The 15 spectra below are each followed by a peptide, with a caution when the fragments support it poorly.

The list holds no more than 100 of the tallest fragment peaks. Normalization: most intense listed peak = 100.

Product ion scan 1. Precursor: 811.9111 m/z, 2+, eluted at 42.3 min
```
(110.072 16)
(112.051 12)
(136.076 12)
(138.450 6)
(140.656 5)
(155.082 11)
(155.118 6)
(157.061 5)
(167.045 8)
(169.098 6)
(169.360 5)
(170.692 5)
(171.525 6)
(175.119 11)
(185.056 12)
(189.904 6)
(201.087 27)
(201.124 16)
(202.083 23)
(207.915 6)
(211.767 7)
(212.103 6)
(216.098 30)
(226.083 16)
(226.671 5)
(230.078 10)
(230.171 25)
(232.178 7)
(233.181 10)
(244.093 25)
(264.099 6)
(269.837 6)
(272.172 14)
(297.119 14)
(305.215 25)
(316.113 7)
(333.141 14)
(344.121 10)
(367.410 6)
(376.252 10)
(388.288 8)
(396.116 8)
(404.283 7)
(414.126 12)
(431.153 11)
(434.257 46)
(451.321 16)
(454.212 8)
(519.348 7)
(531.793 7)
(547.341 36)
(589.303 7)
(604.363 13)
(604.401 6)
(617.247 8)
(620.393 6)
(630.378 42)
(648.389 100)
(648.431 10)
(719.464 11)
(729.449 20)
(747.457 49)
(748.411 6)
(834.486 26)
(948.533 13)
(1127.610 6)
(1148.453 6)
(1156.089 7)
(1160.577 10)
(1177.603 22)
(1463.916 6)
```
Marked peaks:
m/z 333.141: y3 +NEA
m/z 434.257: b1 +[+304.2071]-E
m/z 547.341: b2 +L
m/z 648.389: b3 +T
m/z 747.457: b4 +V
m/z 834.486: b5 +S
m/z 948.533: b6 +N
m/z 1177.603: b8 +ND
m/z 201.087: y2-H2O
m/z 316.113: y3-NH3
m/z 630.378: b3-H2O
m/z 729.449: b4-H2O
m/z 1160.577: b8-NH3
m/z 519.348: a2
m/z 620.393: a3
m/z 719.464: a4
m/z 201.124: internal-TV
m/z 202.083: internal-SN
m/z 216.098: internal-NE-CO
m/z 226.083: internal-NE-H2O
m/z 230.078: internal-ND
m/z 244.093: internal-NE
m/z 344.121: internal-NND
m/z 431.153: internal-SNND
m/z 305.215: whole tag
Call: [+304.2071]-ELTVSNNDINEA
Assignment confidence: near certain, 99%
Elemental formula: C61[13C]7H112N16[15N]2O27; Share of listed intensity explained: 60%; Source protein: Ribonuclease inhibitor (RNH1, P13489); Organism: Homo sapiens; Observed mass: 1621.808 Da; Cleavage: one end was not made by the enzyme

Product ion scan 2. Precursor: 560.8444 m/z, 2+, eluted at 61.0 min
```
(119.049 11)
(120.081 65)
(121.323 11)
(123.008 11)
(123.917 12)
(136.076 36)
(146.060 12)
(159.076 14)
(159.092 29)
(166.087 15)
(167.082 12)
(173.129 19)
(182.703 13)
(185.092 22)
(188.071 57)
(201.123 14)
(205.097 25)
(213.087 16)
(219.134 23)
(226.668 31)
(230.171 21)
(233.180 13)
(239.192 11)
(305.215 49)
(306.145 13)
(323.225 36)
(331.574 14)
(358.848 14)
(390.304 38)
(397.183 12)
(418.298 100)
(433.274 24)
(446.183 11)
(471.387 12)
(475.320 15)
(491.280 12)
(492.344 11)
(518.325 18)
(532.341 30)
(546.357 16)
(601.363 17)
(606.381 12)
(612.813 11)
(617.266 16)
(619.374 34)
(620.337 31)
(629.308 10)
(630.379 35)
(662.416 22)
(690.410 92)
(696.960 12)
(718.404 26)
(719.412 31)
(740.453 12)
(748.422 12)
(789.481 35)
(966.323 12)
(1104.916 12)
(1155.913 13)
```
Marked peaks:
m/z 219.134: y2 +SL
m/z 418.298: b1 +[+304.2071]-L
m/z 475.320: b2 +G
m/z 532.341: b3 +G
m/z 619.374: b4 +S
m/z 690.410: b5 +A
m/z 789.481: b6 +V
m/z 201.123: y2-H2O
m/z 601.363: b4-H2O
m/z 390.304: a1
m/z 662.416: a5
m/z 305.215: whole tag
Call: [+304.2071]-LGGSAVISL
Assignment confidence: near certain, 99%
Elemental formula: C44[13C]7H90N10[15N]2O15; Share of listed intensity explained: 34%; Source protein: Cofilin-1 (CFL1, P23528); Organism: Homo sapiens; Observed mass: 1119.674 Da; Cleavage: one end was not made by the enzyme

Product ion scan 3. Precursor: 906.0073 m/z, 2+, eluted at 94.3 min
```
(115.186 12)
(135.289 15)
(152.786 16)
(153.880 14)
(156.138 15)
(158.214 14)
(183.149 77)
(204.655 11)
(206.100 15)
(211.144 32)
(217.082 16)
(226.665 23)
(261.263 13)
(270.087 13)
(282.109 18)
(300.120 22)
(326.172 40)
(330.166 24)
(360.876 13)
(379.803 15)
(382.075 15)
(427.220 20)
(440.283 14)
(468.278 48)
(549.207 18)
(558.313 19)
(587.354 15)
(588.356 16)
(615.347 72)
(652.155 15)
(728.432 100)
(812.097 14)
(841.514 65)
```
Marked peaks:
m/z 558.313: y5
m/z 468.278: b1 +[+304.2071]-Y
m/z 615.347: b2 +F
m/z 728.432: b3 +I
m/z 841.514: b4 +L
m/z 330.166: y3-H2O
m/z 440.283: a1
m/z 587.354: a2
m/z 183.149: internal-LP-CO
m/z 211.144: internal-LP
m/z 217.082: internal-DT
m/z 282.109: internal-PDS-H2O
m/z 300.120: internal-PDS
m/z 326.172: internal-LPD
m/z 427.220: internal-PLDT
Call: [+304.2071]-YFILPDSLPLDTL
Assignment confidence: likely, 75%
Observed mass: 1810.000 Da

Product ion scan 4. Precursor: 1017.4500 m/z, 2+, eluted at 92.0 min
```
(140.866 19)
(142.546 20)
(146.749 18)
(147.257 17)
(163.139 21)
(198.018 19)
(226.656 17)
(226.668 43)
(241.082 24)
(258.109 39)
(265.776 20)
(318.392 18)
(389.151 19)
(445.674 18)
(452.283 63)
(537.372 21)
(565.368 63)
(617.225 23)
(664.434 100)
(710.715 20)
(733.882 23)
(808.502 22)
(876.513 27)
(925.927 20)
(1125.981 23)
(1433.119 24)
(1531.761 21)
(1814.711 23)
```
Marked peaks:
m/z 452.283: b1 +[+304.2071]-F
m/z 565.368: b2 +L
m/z 664.434: b3 +V
m/z 876.513: b5 +PD
m/z 258.109: y2-H2O
m/z 537.372: a2
Call: [+304.2071]-FLVPDMMDDIC[+45.9877]QEQ
Assignment confidence: likely, 75%
Observed mass: 2032.885 Da

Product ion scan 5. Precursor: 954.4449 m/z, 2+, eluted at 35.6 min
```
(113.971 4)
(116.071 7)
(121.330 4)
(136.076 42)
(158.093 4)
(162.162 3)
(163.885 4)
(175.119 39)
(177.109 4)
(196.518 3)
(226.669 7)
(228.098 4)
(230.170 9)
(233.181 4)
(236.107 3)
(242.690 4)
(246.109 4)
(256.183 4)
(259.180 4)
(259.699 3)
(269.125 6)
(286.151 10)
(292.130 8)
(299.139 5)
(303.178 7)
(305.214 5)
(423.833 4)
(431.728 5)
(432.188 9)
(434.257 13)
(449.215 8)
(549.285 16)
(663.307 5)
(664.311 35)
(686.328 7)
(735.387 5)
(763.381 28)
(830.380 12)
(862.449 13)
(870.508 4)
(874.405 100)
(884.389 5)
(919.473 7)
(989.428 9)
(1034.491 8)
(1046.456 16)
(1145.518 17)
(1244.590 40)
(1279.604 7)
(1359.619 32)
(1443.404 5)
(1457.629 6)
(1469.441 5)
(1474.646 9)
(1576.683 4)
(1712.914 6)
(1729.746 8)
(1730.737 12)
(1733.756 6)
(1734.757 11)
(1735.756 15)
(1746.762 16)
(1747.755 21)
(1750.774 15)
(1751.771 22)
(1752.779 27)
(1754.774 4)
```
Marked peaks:
m/z 175.119: y1 +R
m/z 303.178: y2 +Q
m/z 686.328: y5 +GYY
m/z 874.405: y7 +TS
m/z 989.428: y8 +D
m/z 1046.456: y9 +G
m/z 1145.518: y10 +V
m/z 1244.590: y11 +V
m/z 1359.619: y12 +D
m/z 1474.646: y13 +D
m/z 434.257: b1 +[+304.2071]-E
m/z 549.285: b2 +D
m/z 664.311: b3 +D
m/z 763.381: b4 +V
m/z 862.449: b5 +V
m/z 919.473: b6 +G
m/z 1034.491: b7 +D
m/z 1279.604: b10 +TSG
m/z 158.093: y1-NH3
m/z 286.151: y2-NH3
m/z 449.215: y3-NH3
m/z 1457.629: y13-NH3
m/z 735.387: a4
m/z 228.098: internal-TSG-H2O
m/z 246.109: internal-TSG
m/z 292.130: internal-YQ
m/z 136.076: immonium Y
m/z 305.214: whole tag
Call: [+304.2071]-EDDVVGDTSGYYQR
Assignment confidence: near certain, 99%
Elemental formula: C75[13C]7H123N19[15N]2O31; Share of listed intensity explained: 63%; Source protein: Annexin A5 (ANXA5, P08758); Organism: Homo sapiens; Observed mass: 1906.875 Da; Cleavage: one end was not made by the enzyme

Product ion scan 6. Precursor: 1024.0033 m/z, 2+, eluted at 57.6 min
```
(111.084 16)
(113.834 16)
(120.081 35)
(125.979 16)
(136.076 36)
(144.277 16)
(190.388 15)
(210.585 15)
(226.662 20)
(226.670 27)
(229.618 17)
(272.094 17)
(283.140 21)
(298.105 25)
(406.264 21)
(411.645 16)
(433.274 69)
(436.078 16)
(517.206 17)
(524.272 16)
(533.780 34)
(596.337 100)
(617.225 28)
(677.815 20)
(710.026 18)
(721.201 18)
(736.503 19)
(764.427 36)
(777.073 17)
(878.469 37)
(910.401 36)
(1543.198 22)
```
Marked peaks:
m/z 433.274: b1 +[+304.2071]-Q
m/z 596.337: b2 +Y
m/z 764.427: b4 +PA
m/z 878.469: b5 +N
m/z 283.140: internal-PAN
m/z 120.081: immonium F
m/z 136.076: immonium Y
Call: [+304.2071]-QYPANQGQEVEYFVA
Assignment confidence: likely, 75%
Observed mass: 2045.992 Da

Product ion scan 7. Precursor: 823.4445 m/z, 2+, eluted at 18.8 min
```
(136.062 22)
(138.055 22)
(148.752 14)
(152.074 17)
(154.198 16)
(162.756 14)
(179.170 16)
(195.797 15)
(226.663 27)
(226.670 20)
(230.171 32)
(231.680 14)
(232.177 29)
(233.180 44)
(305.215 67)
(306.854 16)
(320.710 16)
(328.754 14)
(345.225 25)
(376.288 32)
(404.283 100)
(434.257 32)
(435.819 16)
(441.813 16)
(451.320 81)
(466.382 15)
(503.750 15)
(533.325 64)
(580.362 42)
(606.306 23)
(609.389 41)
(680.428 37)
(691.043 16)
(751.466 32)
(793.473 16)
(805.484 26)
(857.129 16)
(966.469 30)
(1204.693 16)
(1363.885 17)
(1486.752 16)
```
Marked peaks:
m/z 451.320: y1 +K[+304.2071]
m/z 609.389: y3 +GT
m/z 680.428: y4 +A
m/z 751.466: y5 +A
m/z 434.257: b1 +[+304.2071]-E
m/z 606.306: b3 +GD
m/z 966.469: b7
m/z 305.215: whole tag
Call: [+304.2071]-EGDSTTAAGTK[+304.2071]
Assignment confidence: near certain, 99%
Elemental formula: C56[13C]14H118N14[15N]4O26; Share of listed intensity explained: 30%; Source protein: Exosome RNA helicase MTR4 (MTREX, P42285); Organism: Homo sapiens; Observed mass: 1644.874 Da; Cleavage: one end was not made by the enzyme

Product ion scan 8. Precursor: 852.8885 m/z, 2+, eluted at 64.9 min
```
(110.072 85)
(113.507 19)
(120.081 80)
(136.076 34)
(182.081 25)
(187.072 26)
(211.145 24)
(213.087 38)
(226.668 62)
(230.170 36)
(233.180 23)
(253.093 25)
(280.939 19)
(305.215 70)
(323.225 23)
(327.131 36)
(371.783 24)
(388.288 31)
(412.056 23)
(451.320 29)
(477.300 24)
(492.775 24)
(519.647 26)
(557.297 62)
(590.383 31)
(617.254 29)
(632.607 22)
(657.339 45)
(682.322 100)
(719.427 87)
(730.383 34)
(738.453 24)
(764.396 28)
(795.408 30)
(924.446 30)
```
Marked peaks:
m/z 182.081: y1 +Y
m/z 682.322: b3 +[+304.2071]-C[+45.9877]ID
m/z 795.408: b4 +L
m/z 924.446: b5 +E
m/z 136.076: immonium Y
m/z 305.215: whole tag
Call: [+304.2071]-C[+45.9877]IDLEPDNATTY
Assignment confidence: likely, 65%
Observed mass: 1703.762 Da

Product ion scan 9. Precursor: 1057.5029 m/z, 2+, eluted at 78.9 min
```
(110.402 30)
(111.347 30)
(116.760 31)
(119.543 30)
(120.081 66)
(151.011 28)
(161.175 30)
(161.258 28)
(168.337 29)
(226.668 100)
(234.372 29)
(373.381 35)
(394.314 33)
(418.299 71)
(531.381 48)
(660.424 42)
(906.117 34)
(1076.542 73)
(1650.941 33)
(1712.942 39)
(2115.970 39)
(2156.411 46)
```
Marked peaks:
m/z 418.299: b1 +[+304.2071]-L
m/z 531.381: b2 +L
m/z 660.424: b3 +E
m/z 1076.542: b7
m/z 120.081: immonium F
Call: [+304.2071]-LLEDGEDFNLGDALDSS
Assignment confidence: very likely, 85%
Elemental formula: C84[13C]7H141N19[15N]2O36; Share of listed intensity explained: 32%; Source protein: Keratin, type I cytoskeletal 18 (KRT18, P05783); Organism: Homo sapiens; Observed mass: 2112.991 Da; Cleavage: one end was not made by the enzyme

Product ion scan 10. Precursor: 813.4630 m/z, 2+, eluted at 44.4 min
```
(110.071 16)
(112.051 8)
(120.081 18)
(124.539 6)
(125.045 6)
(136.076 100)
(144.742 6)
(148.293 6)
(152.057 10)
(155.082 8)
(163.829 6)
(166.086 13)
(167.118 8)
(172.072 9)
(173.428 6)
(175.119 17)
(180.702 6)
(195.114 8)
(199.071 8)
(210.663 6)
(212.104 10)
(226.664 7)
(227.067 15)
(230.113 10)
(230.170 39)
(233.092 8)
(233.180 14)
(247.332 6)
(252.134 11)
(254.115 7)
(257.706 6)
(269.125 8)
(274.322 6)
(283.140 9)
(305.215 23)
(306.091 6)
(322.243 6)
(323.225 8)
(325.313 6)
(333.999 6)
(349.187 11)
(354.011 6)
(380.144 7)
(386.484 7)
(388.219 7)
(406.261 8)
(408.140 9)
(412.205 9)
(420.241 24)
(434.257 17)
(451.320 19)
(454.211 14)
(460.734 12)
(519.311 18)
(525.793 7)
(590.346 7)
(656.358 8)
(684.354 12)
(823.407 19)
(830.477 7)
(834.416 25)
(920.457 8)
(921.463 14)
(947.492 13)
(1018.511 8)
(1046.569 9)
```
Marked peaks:
m/z 451.320: y1 +K[+304.2071]
m/z 420.241: b1 +[+304.2071]-D
m/z 519.311: b2 +V
m/z 590.346: b3 +A
m/z 834.416: b5 +ED
m/z 947.492: b6 +L
m/z 1046.569: b7 +V
m/z 305.215: whole tag
Call: [+304.2071]-DVAEDLVEK[+304.2071]
Assignment confidence: very likely, 90%
Elemental formula: C59[13C]14H122N12[15N]4O24; Share of listed intensity explained: 18%; Source protein: Glia maturation factor beta (GMFB, P60983); Organism: Homo sapiens; Observed mass: 1624.911 Da; Cleavage: one end was not made by the enzyme

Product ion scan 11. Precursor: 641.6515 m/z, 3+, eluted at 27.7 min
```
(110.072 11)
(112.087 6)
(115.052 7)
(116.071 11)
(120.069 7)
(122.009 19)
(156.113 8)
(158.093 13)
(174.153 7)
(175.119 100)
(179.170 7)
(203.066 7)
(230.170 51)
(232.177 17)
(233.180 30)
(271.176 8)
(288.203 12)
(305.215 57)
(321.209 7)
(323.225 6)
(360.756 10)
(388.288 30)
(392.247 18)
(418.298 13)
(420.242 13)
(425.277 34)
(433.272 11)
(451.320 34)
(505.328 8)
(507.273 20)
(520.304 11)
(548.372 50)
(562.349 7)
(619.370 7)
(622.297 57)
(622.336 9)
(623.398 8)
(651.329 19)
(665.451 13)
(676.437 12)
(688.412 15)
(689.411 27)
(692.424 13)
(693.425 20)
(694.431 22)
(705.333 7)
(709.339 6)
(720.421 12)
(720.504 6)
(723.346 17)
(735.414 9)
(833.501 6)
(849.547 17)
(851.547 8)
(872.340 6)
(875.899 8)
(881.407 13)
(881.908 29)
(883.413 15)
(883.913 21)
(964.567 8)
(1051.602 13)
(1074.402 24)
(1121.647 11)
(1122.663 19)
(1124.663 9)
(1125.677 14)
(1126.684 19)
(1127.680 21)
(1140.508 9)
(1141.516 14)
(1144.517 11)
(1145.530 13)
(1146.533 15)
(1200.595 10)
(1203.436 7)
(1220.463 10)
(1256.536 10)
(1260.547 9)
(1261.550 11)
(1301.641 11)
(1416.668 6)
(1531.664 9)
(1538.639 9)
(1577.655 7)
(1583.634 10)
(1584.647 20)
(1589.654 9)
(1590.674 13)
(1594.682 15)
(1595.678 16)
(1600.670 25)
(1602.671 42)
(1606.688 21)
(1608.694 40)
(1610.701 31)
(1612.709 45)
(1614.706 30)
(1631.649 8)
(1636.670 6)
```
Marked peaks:
m/z 175.119: y1 +R
m/z 288.203: y2 +I
m/z 720.504: y3 +K[+304.2071]
m/z 360.756: y3 2+
m/z 849.547: y4 +E
m/z 425.277: y4 2+
m/z 964.567: y5 +D
m/z 1051.602: y6 +S
m/z 1200.595: y7 +C[+45.9877]
m/z 1301.641: y8 +T
m/z 651.329: y8 2+
m/z 1416.668: y9 +D
m/z 392.247: b1 +[+304.2071]-S
m/z 507.273: b2 +D
m/z 622.297: b3 +D
m/z 723.346: b4 +T
m/z 872.340: b5 +C[+45.9877]
m/z 1074.402: b7 +SD
m/z 1203.436: b8 +E
m/z 158.093: y1-NH3
m/z 271.176: y2-NH3
m/z 705.333: b4-H2O
m/z 112.087: immonium R-NH3
m/z 305.215: whole tag
Call: [+304.2071]-SDDTC[+45.9877]SDEK[+304.2071]IR
Assignment confidence: near certain, 99%
Elemental formula: C65[13C]14H133N17[15N]4O29S2; Share of listed intensity explained: 29%; Source protein: Transitional endoplasmic reticulum ATPase (VCP, P55072); Organism: Homo sapiens; Observed mass: 1921.933 Da; Cleavage: one end was not made by the enzyme

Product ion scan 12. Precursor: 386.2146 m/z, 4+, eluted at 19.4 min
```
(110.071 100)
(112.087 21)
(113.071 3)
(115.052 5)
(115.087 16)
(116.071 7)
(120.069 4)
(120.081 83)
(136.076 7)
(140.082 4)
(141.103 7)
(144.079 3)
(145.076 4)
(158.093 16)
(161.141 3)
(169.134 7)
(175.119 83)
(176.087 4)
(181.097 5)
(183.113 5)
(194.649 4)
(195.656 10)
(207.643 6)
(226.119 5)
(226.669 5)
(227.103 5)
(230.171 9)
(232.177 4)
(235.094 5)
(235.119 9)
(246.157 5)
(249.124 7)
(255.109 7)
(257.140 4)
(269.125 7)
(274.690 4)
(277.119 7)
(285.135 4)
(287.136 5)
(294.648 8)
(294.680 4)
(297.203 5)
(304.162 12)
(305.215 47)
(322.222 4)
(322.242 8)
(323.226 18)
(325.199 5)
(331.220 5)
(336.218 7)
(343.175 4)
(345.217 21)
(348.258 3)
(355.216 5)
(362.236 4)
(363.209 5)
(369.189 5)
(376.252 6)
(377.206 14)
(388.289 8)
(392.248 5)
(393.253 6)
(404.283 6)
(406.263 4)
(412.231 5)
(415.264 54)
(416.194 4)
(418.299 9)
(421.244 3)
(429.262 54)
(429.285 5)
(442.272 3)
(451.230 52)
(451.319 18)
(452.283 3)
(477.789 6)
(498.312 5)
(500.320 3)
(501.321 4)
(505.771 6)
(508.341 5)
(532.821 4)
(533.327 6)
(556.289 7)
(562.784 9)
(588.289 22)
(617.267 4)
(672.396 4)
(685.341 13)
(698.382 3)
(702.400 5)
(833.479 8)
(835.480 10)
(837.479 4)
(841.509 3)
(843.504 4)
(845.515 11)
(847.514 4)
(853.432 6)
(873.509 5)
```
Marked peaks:
m/z 175.119: y1 +R
m/z 304.162: y2 +E
m/z 451.230: y3 +F
m/z 226.119: y3 2+
m/z 588.289: y4 +H
m/z 294.648: y4 2+
m/z 685.341: y5 +P
m/z 343.175: y5 2+
m/z 853.432: y7 +PA
m/z 562.784: y9 2+ +DR
m/z 418.299: b1 +[+304.2071]-I
m/z 533.327: b2 +D
m/z 345.217: b3 2+ +R
m/z 429.262: b5 2+ +PA
m/z 477.789: b6 2+ +P
m/z 158.093: y1-NH3
m/z 287.136: y2-NH3
m/z 672.396: b3-NH3
m/z 235.119: internal-PH
m/z 249.124: internal-FE-CO
m/z 257.140: internal-HF-CO
m/z 277.119: internal-FE
m/z 285.135: internal-HF
m/z 325.199: internal-RPA
m/z 369.189: internal-DRP
m/z 110.071: immonium H
m/z 112.087: immonium R-NH3
m/z 120.081: immonium F
m/z 305.215: whole tag
Call: [+304.2071]-IDRPAPHFER
Assignment confidence: near certain, 99%
Elemental formula: C63[13C]7H109N19[15N]2O18; Share of listed intensity explained: 58%; Observed mass: 1540.829 Da; Cleavage: one end was not made by the enzyme

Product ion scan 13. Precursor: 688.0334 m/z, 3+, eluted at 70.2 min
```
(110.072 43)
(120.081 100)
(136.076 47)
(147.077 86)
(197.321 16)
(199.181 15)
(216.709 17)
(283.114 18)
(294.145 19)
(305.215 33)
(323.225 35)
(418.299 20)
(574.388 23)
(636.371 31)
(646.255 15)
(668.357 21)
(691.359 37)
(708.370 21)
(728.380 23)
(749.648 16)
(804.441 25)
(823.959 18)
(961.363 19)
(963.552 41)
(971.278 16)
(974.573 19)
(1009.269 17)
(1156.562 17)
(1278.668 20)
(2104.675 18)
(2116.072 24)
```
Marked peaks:
m/z 147.077: y1 +Q
m/z 294.145: y2 +F
m/z 418.299: b1 +[+304.2071]-I
m/z 636.371: b3 +MS
m/z 963.552: b6 +LVD
m/z 728.380: b11 2+
m/z 691.359: b10-NH3 2+
m/z 110.072: immonium H
m/z 120.081: immonium F
m/z 305.215: whole tag
Call: [+304.2071]-IMSLVDPNHSGLVTFQ
Assignment confidence: very likely, 90%
Elemental formula: C86[13C]7H149N21[15N]2O27S; Share of listed intensity explained: 50%; Source protein: Alpha-actinin-4 (ACTN4, O43707); Organism: Homo sapiens; Observed mass: 2061.078 Da; Cleavage: one end was not made by the enzyme

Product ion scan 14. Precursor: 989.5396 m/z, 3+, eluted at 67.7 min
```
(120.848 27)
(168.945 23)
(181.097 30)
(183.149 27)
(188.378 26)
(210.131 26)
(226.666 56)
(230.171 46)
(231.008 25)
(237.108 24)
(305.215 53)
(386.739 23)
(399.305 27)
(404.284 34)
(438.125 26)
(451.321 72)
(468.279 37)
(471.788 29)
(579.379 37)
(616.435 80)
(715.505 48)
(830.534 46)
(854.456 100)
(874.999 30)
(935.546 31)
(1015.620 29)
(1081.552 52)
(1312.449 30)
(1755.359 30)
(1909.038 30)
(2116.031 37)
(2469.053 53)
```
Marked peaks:
m/z 451.321: y1 +K[+304.2071]
m/z 579.379: y2 +Q
m/z 935.546: y5 +DQL
m/z 468.279: y5 2+
m/z 404.284: b1 +[+304.2071]-V
m/z 616.435: b3 +VI
m/z 715.505: b4 +V
m/z 830.534: b5 +D
m/z 305.215: whole tag
Call: [+304.2071]-VVIVDENSGESATAILEDQLQK[+304.2071]
Assignment confidence: very likely, 90%
Elemental formula: C116[13C]14H218N28[15N]4O45; Share of listed intensity explained: 35%; Source protein: Utrophin (UTRN, P46939); Organism: Homo sapiens; Observed mass: 2965.597 Da; Cleavage: one end was not made by the enzyme

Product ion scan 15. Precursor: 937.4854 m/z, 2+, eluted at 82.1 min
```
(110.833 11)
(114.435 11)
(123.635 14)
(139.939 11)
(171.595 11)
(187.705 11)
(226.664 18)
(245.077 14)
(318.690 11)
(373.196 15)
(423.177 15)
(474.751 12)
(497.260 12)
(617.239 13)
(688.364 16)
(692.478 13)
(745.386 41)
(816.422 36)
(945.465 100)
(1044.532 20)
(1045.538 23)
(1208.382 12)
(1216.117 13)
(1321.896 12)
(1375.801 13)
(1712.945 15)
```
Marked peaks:
m/z 688.364: b3 +[+304.2071]-YYG
m/z 745.386: b4 +G
m/z 816.422: b5 +A
m/z 945.465: b6 +E
m/z 1044.532: b7 +V
m/z 245.077: internal-DE
m/z 1045.538: b7 13C
Call: [+304.2071]-YYGGAEVVDEIELL
Assignment confidence: very likely, 85%
Elemental formula: C80[13C]7H133N15[15N]2O28; Share of listed intensity explained: 51%; Source protein: Serine hydroxymethyltransferase, mitochondrial (SHMT2, P34897); Organism: Homo sapiens; Observed mass: 1872.956 Da; Cleavage: one end was not made by the enzyme

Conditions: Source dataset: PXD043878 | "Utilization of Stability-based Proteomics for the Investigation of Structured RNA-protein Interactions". Taxonomy: Homo sapiens. Sample conditions: strain: LNCaP; material: nuclear lysate. Digestion enzyme: trypsin. The peptide ions were fragmented by HCD; the mass spectrometer was Orbitrap Exploris 480.